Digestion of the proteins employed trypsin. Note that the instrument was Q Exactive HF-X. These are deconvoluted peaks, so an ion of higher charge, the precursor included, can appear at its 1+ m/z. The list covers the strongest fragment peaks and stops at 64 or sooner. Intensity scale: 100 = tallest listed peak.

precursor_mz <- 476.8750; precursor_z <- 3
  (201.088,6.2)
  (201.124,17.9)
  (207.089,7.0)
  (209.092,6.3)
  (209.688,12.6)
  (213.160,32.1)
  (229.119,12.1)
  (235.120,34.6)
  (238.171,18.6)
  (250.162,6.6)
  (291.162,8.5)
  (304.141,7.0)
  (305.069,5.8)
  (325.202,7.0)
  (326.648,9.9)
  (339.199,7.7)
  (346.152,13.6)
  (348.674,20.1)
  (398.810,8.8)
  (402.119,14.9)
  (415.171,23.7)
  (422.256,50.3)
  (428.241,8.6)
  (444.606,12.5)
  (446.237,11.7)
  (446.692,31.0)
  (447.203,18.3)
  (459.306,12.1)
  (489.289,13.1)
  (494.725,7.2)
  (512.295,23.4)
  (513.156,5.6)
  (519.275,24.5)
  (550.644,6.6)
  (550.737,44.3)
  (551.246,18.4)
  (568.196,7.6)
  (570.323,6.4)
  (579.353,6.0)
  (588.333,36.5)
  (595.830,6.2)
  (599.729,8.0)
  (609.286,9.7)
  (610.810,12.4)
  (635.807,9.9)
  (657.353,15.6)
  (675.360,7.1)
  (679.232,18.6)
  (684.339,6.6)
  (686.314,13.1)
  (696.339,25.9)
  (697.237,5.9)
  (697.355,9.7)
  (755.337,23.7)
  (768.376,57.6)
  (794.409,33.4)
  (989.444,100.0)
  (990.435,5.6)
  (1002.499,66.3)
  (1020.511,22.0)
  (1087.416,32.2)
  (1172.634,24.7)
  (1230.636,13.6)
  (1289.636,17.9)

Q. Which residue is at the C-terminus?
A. Lysine, symbol K.

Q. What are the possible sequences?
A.
1) LVEPHS[+79.9663]PS[+79.9663]PSSK[+4.0251]	almost certain

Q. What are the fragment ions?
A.
- y2, 238.171
- y3, 325.202
- y4, 422.256
- y6, 686.314
- y9, 1087.416
- b2, 213.160
- y6-H3PO4, 588.333
- y9-H3PO4, 989.444
- y10-H2O++, 599.729
- y11-H3PO4++, 609.286
- internal PHS[+79.9663], 402.119
- y9-H3PO4 M+1, 990.435

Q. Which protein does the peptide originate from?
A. Zinc finger protein 609 (ZNF609, O15014), residues 571 to 582.